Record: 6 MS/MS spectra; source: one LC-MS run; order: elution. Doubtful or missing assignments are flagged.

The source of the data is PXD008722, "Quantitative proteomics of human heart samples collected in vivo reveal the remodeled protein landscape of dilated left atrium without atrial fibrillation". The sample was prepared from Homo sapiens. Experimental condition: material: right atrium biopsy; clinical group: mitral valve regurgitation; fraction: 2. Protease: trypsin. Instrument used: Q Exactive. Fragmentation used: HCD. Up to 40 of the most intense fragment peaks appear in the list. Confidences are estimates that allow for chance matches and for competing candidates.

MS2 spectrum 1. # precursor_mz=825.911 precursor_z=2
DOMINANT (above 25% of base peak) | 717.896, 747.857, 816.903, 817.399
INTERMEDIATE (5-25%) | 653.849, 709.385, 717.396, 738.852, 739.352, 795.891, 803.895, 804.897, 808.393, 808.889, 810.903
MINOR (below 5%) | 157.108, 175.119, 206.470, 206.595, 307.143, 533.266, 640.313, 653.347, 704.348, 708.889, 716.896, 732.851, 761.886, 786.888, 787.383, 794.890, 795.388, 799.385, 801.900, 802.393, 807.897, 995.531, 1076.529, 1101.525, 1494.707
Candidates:
1. RMFGGPGTASRPSSSR (0.60)
Fragment assignments: {"157.108": "y1-H2O", "175.119": "y1", "533.266": "y5", "738.852": "b15²⁺", "739.352": "b15²⁺ isotope", "747.857": "y15²⁺", "816.903": "p-H2O²⁺", "817.399": "p-NH3²⁺", "1101.525": "b11-NH3", "1494.707": "y15"}

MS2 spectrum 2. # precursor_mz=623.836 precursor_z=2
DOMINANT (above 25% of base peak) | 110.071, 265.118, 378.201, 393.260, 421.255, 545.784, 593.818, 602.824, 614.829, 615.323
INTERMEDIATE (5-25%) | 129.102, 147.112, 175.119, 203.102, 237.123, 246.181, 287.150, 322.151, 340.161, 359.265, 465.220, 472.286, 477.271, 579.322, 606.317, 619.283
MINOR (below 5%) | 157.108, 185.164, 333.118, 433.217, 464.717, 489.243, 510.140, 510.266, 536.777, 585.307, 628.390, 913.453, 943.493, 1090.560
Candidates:
1. FREGERPSLR (0.99)
Protein match: Eukaryotic translation initiation factor 3 subunit M (EIF3M, Q7L2H7)
Fragment assignments: {"157.108": "y1-H2O", "175.119": "y1", "287.150": "b2-NH3", "433.217": "b3", "472.286": "y4", "536.777": "b9²⁺", "614.829": "p-H2O²⁺", "615.323": "p-NH3²⁺", "619.283": "b5", "628.390": "y5", "943.493": "y8"}

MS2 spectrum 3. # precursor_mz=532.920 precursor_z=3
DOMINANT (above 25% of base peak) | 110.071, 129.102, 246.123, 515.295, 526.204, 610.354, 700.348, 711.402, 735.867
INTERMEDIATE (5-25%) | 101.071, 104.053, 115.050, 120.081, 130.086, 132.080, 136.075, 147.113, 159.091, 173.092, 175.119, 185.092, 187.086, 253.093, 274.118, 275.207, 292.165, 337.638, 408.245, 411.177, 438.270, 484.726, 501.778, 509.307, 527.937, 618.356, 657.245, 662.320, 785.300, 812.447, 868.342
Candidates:
1. SWHDMQTTTAYKK (0.99)
Protein match: Tumor protein D53 (TPD52L1, Q16890)
Fragment assignments: {"101.071": "imm Q", "104.053": "imm M", "110.071": "imm H", "129.102": "y1-H2O", "130.086": "y1-NH3", "136.075": "imm Y", "147.113": "y1", "159.091": "imm W", "173.092": "internal-TA", "246.123": "a2", "253.093": "internal-HD", "274.118": "b2", "275.207": "y2", "292.165": "internal-YK", "411.177": "b3", "438.270": "y3", "509.307": "y4", "526.204": "b4", "610.354": "y5", "657.245": "b5", "662.320": "y11²⁺", "711.402": "y6", "785.300": "b6", "812.447": "y7", "868.342": "b7-H2O"}

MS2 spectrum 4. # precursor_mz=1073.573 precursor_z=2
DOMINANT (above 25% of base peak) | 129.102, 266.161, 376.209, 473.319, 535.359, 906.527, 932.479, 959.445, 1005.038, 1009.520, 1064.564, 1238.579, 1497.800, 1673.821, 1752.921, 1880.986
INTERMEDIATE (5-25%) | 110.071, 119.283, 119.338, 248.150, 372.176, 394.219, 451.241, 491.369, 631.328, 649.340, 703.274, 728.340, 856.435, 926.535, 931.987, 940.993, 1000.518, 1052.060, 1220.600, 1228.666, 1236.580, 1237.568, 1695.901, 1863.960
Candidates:
1. HKQGPTPTATSNPIQDGLRK (0.90)
Protein match: Xin actin-binding repeat-containing protein 1 (XIRP1, Q702N8)
Fragment assignments: {"110.071": "imm H", "129.102": "y1-H2O", "248.150": "b2-H2O", "266.161": "b2", "376.209": "b3-H2O", "394.219": "b3", "451.241": "b4", "473.319": "y4", "631.328": "b6-H2O", "649.340": "b6", "926.535": "y8", "931.987": "y18-H2O²⁺", "932.479": "y18-NH3²⁺", "940.993": "y18²⁺", "1000.518": "b19²⁺", "1005.038": "y19²⁺", "1064.564": "p-H2O²⁺", "1220.600": "b12", "1228.666": "y11", "1497.800": "y14", "1673.821": "b16", "1695.901": "y16", "1752.921": "y17", "1863.960": "y18-NH3", "1880.986": "y18"}

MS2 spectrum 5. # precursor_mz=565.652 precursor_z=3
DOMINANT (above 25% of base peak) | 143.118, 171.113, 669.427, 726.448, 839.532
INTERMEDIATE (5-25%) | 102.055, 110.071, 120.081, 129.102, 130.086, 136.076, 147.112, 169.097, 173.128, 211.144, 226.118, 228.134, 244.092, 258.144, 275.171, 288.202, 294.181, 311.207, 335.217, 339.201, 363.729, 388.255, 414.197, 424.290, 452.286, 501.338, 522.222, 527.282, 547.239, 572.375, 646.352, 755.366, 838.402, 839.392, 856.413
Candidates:
1. AVENINNTLGPALLQK (0.99)
Protein match: Beta-enolase (ENO3, P13929)
Fragment assignments: {"102.055": "imm E", "129.102": "y1-H2O", "130.086": "y1-NH3", "143.118": "a2", "147.112": "y1", "169.097": "internal-PA", "171.113": "b2", "226.118": "internal-GPA", "228.134": "internal-NI", "244.092": "internal-EN", "258.144": "y2-NH3", "275.171": "y2", "335.217": "y6²⁺", "339.201": "internal-LGPA", "363.729": "y7²⁺", "388.255": "y3", "414.197": "b4", "501.338": "y4", "527.282": "b5", "572.375": "y5", "669.427": "y6", "726.448": "y7", "755.366": "b7", "838.402": "b8-H2O", "839.392": "b8-NH3", "839.532": "y8", "856.413": "b8"}

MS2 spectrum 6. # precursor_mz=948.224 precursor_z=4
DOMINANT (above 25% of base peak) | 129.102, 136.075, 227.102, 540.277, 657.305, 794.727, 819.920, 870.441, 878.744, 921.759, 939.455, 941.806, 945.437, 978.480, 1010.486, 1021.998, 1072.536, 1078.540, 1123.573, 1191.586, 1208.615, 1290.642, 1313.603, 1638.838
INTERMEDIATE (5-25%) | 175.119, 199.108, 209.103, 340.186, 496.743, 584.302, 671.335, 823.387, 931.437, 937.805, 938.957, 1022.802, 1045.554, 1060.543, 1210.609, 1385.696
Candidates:
1. APSANVPQSSAISPTPEISSETPGYIYSSNFHAVKR (0.90)
Protein match: Sorbin and SH3 domain-containing protein 1 (SORBS1, Q9BX66)
Fragment assignments: {"136.075": "imm Y", "175.119": "y1", "199.108": "internal-PT", "209.103": "internal-HA", "227.102": "internal-PE", "340.186": "internal-PEI", "540.277": "b6", "584.302": "internal-PQSSAI", "794.727": "y21³⁺", "819.920": "y14²⁺", "870.441": "y15²⁺", "939.455": "b10", "978.480": "y17²⁺", "1010.486": "b11", "1021.998": "y18²⁺", "1045.554": "y9", "1078.540": "y19²⁺", "1123.573": "b12", "1191.586": "y21²⁺", "1208.615": "y10", "1210.609": "b13", "1290.642": "y23²⁺", "1638.838": "y14"}